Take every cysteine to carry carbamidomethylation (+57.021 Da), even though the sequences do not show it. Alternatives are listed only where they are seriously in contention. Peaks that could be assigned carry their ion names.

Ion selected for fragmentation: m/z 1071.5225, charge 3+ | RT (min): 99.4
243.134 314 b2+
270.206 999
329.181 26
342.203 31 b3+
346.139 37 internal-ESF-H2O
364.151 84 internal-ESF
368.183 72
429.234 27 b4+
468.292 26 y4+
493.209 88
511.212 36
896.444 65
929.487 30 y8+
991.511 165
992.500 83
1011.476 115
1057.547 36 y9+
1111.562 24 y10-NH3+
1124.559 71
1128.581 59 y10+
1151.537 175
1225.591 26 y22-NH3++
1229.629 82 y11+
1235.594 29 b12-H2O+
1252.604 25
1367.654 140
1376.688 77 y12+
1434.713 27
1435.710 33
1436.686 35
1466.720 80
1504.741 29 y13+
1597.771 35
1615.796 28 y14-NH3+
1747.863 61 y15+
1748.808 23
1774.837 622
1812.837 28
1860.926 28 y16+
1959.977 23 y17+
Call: LEVSTSESFSSVVLDQQFTAQAQFDHALK - 0.90
Elemental formula: C142H218N36O49
Calculated monoisotopic mass: 3211.5673 Da
Share of listed intensity explained: 26%
Bonds covered: 13 of 28
Protein match: Alkaline phosphatase (MXAN_1389, Q1DCH7)
Observed mass: 3211.546 Da

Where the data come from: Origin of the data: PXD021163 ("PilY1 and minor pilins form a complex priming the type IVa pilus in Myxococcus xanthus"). Sample source (organism): Myxococcus xanthus DK 1622. Sample conditions: strain: DK1622 derivative. Digested with trypsin. MS instrument: Q Exactive.